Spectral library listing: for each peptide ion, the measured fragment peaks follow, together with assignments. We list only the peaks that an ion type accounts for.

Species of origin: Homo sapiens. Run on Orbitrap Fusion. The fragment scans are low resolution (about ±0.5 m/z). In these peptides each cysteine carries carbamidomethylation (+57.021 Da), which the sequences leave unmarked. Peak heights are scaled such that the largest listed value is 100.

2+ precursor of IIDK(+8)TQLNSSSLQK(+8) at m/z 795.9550
BEGIN PEAKS
137.06 | 100 y_1-H2O
155.04 | 34 y_1
199.12 | 67 a_2
227.10 | 30 b_2
265.11 | 27 y_2-H2O
266.12 | 38 y_2-NH3
283.16 | 28 y_2
342.14 | 17 b_3
396.20 | 16 y_3
483.18 | 19 y_4
570.31 | 16 y_5
579.29 | 23 b_5
580.38 | 11 b_5 13C
625.50 | 20 y_11(2+)
657.30 | 22 y_6
683.01 | 37 y_12(2+)
707.28 | 12 b_6
739.57 | 26 y_13(2+)
771.33 | 37 y_7
772.35 | 16 y_7 13C
786.88 | 18 p-H2O(2+)
884.39 | 39 y_8
885.34 | 20 y_8 13C
1012.50 | 30 y_9
1013.45 | 22 y_9 13C
1096.55 | 16 y_10-NH3
1113.56 | 62 y_10
1114.55 | 33 y_10 13C
1178.52 | 12 b_11-NH3
1249.60 | 12 y_11
1364.61 | 29 y_12
1365.64 | 24 y_12 13C
END PEAKS
Chance of being right: 99%

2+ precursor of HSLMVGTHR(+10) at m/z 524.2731
BEGIN PEAKS
167.06 | 15 y_1-H2O
185.14 | 52 y_1
197.04 | 21 a_2
207.02 | 14 b_2-H2O
225.02 | 76 b_2
290.19 | 28 y_5(2+)
304.14 | 18 y_2-H2O
338.14 | 17 b_3
423.11 | 12 y_3
480.24 | 28 y_4
515.52 | 62 p-H2O(2+)
550.33 | 11 b_5-H2O
561.23 | 10 y_5-H2O
579.34 | 34 y_5
708.34 | 10 b_7-H2O
710.31 | 54 y_6
711.29 | 16 y_6 13C
805.45 | 17 y_7-H2O
823.40 | 82 y_7
824.47 | 33 y_7 13C
892.40 | 18 y_8-H2O
910.40 | 100 y_8
911.40 | 68 y_8 13C
END PEAKS
Chance of being right: 99%

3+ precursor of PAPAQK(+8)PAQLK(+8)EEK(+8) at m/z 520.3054
BEGIN PEAKS
137.16 | 67 y_1-H2O
141.13 | 100 a_2
155.11 | 18 y_1
169.08 | 62 b_2
248.14 | 27 b_3-H2O
266.15 | 15 b_3
284.18 | 15 y_2
395.24 | 12 y_3-H2O
413.17 | 12 y_3
464.51 | 68 y_12(3+)
549.36 | 15 y_4
601.28 | 8 b_6
647.63 | 22 y_11(2+)
662.44 | 12 y_5
696.16 | 60 y_12(2+)
731.51 | 11 y_13(2+)
958.60 | 83 y_8
959.58 | 42 y_8 13C
1094.67 | 18 y_9
END PEAKS
Chance of being right: 99%

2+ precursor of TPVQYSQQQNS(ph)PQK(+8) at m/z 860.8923
BEGIN PEAKS
155.07 | 77 y_1
171.09 | 91 a_2
199.08 | 86 b_2
280.18 | 35 b_3-H2O
298.18 | 74 b_3
362.15 | 38 y_3-H2O
380.29 | 93 y_3
426.24 | 84 b_4
449.32 | 45 y_4-H3PO4
561.37 | 37 a_5
563.34 | 40 y_5-H3PO4
589.36 | 50 b_5
804.44 | 39 b_7
810.57 | 41 y_13(2+)
811.65 | 91 p-H3PO4(2+)
851.79 | 100 p-H2O(2+)
900.37 | 44 y_7-NH3
1028.46 | 36 y_8-NH3
1034.56 | 88 y_9-H3PO4
1132.55 | 81 y_9
1133.57 | 36 y_9 13C
1197.61 | 73 y_10-H3PO4
1198.52 | 44 y_10-H3PO4 13C
1295.58 | 85 y_10
1406.54 | 37 y_11-NH3
END PEAKS
Chance of being right: 99%